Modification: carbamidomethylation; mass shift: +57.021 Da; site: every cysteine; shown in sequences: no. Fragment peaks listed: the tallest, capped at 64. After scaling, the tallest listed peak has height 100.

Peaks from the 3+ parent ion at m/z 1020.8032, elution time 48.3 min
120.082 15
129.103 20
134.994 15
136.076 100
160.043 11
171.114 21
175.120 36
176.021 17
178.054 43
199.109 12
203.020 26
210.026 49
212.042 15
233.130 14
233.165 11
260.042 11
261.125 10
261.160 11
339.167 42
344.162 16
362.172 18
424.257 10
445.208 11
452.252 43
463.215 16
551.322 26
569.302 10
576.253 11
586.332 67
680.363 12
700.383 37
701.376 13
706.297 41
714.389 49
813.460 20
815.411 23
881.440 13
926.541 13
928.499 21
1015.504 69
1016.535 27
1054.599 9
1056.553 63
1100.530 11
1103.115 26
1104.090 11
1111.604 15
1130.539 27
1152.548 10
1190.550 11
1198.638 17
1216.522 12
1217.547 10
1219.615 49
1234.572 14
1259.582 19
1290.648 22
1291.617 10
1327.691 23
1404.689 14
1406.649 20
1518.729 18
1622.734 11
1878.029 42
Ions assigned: 175.120 y1+ | 700.383 y5+ | 815.411 y6+ | 928.499 y7+ | 1056.553 y9+ | 1219.615 y10+ | 1290.648 y11+ | 1404.689 y12+ | 1518.729 y13+ | 1190.550 y20++ | 199.109 b2+ | 362.172 b3+ | 463.215 b4+ | 1216.522 b11+ | 344.162 b3-H2O+ | 445.208 b4-H2O+ | 576.253 b5-H2O+ | 171.114 a2+ | 136.076 immonium Y
Candidate: TPYTMSYGDSLYYNNAYGALDAYYKR [99%]
Formula: C140H194N32O44S
Intensity explained: 34%
Bond coverage: 14 of 25
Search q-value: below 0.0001
Protein's organism: Homo sapiens
Precursor neutral mass: 3059.388 Da

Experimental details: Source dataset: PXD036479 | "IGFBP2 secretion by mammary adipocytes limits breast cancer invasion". Sample origin: Homo sapiens. Sample details: material: conditioned medium; extract: GFP-trap immunoprecipitation after DTBP cross-linking. Enzyme used for proteolysis: trypsin. Run on Q Exactive HF, fragmented with HCD.